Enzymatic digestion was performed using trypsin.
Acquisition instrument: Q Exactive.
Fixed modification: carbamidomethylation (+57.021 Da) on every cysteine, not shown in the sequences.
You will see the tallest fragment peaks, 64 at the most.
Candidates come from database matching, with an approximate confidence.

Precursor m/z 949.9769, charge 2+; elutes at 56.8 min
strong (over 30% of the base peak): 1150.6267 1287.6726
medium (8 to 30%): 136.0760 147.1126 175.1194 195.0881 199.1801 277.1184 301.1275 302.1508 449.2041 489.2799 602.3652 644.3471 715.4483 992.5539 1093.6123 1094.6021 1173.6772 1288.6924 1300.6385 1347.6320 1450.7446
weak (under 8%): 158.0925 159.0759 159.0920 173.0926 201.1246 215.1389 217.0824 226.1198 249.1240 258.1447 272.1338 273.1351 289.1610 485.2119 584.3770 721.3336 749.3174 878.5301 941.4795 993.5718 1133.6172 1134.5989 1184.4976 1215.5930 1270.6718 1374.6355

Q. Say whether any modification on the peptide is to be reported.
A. No.

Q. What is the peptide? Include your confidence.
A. ATFEYHGTNYILTVNR
P(correct): 99%
Also possible: none

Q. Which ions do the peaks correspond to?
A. 136.0760 [imm. Y]; 158.0925 [y(1)-17]; 159.0759 [internal GT]; 173.0926 [b(2)]; 175.1194 [y(1)]; 195.0881 [internal HG]; 201.1246 [internal TV]; 215.1389 [internal LT]; 249.1240 [internal TF]; 272.1338 [y(2)-17]; 273.1351 [internal YH-28]; 277.1184 [internal FE]; 289.1610 [y(2)]; 301.1275 [internal YH]; 302.1508 [b(3)-18]; 449.2041 [b(4)]; 489.2799 [y(4)]; 602.3652 [y(5)]; 644.3471 [y(11)^2]; 715.4483 [y(6)]; 721.3336 [a(6)]; 749.3174 [b(6)]; 992.5539 [y(8)]; 1093.6123 [y(9)]; 1150.6267 [y(10)]; 1184.4976 [b(10)]; 1270.6718 [y(11)-17]; 1287.6726 [y(11)]; 1450.7446 [y(12)]

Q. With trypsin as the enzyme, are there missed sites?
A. None.

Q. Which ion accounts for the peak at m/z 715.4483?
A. The ion at m/z 715.4483 is y(6), corresponding to the last 6 residues (ILTVNR), charge 1+.

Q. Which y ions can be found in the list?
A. y1, y2, y4, y5, y6, y8, y9, y10, y11 and y12.